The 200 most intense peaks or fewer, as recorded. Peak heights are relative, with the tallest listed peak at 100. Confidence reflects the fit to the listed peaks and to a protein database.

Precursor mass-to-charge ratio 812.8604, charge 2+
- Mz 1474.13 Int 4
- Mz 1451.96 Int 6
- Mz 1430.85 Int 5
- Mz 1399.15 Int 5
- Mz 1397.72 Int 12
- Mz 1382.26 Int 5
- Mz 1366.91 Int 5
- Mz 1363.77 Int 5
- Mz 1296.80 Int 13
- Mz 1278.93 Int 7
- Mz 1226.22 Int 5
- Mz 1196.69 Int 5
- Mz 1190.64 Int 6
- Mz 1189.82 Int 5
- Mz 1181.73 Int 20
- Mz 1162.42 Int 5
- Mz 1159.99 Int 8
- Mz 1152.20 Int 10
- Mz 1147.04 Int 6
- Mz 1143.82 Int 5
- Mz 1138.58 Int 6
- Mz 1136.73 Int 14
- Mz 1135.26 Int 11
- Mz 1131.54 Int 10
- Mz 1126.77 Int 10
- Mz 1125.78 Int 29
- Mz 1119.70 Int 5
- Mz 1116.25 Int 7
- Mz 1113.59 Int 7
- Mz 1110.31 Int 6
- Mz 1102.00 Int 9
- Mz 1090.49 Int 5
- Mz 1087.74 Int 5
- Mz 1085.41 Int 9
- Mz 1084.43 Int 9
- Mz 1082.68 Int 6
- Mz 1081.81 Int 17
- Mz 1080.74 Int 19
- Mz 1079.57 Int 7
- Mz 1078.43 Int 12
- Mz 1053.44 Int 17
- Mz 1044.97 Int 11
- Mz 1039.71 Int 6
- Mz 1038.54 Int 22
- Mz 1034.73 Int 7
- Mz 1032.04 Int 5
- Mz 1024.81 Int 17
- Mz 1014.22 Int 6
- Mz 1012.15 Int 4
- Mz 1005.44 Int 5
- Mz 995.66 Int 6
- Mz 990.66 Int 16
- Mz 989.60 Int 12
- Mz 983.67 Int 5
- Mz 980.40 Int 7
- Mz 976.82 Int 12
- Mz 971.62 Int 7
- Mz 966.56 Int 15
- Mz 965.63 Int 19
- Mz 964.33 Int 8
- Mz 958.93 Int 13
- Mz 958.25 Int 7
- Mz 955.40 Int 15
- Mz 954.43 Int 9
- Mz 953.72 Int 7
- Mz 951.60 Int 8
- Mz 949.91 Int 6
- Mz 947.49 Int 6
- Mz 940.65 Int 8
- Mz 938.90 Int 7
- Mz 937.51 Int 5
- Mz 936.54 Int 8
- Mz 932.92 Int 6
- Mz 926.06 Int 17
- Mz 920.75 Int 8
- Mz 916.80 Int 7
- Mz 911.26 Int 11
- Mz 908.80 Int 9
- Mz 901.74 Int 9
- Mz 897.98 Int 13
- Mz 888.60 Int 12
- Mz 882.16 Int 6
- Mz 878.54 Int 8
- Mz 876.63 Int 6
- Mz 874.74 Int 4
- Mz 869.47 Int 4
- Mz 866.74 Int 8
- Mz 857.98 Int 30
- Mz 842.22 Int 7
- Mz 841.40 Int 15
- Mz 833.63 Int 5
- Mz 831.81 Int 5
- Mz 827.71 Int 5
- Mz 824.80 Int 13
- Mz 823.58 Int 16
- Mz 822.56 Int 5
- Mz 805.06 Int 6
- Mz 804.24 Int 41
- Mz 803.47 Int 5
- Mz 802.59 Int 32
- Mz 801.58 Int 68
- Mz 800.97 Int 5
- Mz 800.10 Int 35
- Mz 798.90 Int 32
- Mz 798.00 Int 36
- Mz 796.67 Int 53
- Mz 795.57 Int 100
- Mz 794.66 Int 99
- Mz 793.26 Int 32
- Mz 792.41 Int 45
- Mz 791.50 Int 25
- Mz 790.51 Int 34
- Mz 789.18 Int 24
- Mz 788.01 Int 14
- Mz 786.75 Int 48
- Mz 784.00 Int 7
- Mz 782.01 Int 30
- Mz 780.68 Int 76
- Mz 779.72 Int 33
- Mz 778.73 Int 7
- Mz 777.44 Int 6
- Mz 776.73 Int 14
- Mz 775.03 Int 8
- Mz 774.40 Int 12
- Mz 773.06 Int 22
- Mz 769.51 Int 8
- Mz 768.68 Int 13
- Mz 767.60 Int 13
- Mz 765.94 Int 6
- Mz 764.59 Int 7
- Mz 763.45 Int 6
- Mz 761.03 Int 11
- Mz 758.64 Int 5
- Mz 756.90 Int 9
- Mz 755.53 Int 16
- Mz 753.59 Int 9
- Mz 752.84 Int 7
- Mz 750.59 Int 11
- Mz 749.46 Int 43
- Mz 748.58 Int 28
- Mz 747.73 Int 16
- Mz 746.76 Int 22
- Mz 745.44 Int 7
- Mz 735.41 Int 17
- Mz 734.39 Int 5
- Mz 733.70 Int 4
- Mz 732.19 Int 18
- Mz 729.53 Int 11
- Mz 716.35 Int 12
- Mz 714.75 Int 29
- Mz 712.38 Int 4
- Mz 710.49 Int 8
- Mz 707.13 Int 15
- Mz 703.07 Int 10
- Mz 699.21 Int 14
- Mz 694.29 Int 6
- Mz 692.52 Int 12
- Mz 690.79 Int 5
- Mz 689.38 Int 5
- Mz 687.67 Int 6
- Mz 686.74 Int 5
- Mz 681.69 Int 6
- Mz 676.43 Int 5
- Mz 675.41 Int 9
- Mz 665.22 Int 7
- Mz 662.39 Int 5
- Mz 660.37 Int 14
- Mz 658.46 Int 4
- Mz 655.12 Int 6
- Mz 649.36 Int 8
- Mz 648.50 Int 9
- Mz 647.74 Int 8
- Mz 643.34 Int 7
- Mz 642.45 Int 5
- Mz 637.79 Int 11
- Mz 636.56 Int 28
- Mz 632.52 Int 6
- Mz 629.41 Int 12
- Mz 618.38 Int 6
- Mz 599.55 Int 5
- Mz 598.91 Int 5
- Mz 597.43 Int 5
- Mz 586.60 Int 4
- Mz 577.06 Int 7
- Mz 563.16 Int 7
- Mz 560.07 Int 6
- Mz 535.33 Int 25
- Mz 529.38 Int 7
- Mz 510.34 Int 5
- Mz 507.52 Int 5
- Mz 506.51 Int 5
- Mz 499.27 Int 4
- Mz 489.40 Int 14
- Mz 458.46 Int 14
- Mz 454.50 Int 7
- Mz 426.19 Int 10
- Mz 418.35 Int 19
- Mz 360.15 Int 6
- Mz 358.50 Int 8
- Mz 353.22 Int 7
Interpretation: AGVTDTDSELM[+15.9949]EGQR
Estimated confidence: 0.99
Elemental formula: C63H105N19O29S; Theoretical neutral mass: 1623.7046 Da; Precursor error: +1.0 ppm; Explained intensity: 8%
Annotation:
m/z 360.15: y(3)
m/z 489.40: y(4)
m/z 749.46: y(6)
m/z 878.54: y(7)
m/z 965.63: y(8)
m/z 1397.72: y(12)
m/z 660.37: b(7)
m/z 989.60: b(10)
m/z 947.49: y(8)-H2O
m/z 426.19: b(5)-H2O
m/z 804.24: precursor-H2O^2
m/z 750.59: y(6) M+1
m/z 966.56: y(8) M+1

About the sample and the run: The material is from Selaginella moellendorffii. Sample details: run type: fraction series; material: green tissue; extract: native protein extract, size exclusion chromatography; fraction: SEC fraction 05. The sample was digested using trypsin. Measured on Orbitrap Fusion Lumos. Low-resolution MS/MS; allow 0.5 m/z on fragment masses.